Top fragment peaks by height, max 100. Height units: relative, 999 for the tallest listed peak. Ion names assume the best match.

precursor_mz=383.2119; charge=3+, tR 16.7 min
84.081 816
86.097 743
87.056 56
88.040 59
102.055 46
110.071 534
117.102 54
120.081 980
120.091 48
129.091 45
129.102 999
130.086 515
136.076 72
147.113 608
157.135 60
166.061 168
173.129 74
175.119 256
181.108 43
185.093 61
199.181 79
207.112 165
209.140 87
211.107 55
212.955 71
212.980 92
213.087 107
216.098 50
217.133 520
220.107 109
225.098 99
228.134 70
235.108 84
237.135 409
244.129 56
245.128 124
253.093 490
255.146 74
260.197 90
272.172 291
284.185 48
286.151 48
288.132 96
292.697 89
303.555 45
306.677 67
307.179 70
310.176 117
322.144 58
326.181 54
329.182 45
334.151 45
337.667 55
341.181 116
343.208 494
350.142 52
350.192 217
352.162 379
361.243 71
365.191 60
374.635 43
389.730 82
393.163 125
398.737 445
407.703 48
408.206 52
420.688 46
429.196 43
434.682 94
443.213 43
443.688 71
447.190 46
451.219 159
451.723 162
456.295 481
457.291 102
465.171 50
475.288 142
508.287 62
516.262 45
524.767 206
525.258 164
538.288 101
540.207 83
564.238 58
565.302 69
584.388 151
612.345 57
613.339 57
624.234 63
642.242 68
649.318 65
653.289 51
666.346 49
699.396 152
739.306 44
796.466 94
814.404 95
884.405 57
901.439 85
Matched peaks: 175.119: y1 +R, 272.172: y2 +P, 343.208: y3 +A, 456.295: y4 +L, 584.388: y5 +K, 292.697: y5^2, 796.466: y7 +PD, 398.737: y7^2, 350.192: y9^3 +HD, 237.135: b2 +VH, 352.162: b3 +D, 564.238: b5 +PD, 255.146: y2-17, 326.181: y3-17, 284.185: y5-17^2, 389.730: y7-18^2, 516.262: y9-17^2, 334.151: b3-18, 337.667: b6-18^2, 209.140: a2, 341.181: int PDK, 465.171: int HDPD, 84.081: Imm-K-17, 86.097: Imm-L/I, 88.040: Imm-D, 110.071: Imm-H
Candidate sequences:
* VHDPDKLAPR [99%]
Modified residues: none; Formula: C50H82N16O15; Calculated monoisotopic mass: 1146.6146 Da; Precursor error: -0.6 ppm; Explained intensity: 39%; Backbone bonds with an ion: 8 of 9; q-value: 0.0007; Taxon: Bos taurus; Termini: one end was not made by the enzyme; Residues the ladder does not order: P4-D5

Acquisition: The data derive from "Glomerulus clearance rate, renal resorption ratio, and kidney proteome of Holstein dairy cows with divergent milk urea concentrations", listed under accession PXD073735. The sample derives from Bos taurus. Conditions of this sample: strain: German Holstein; material: kidney cortex and medulla; medium: total mixed ration, 15% crude protein. Digest: trypsin. Instrument of acquisition: Q Exactive HF.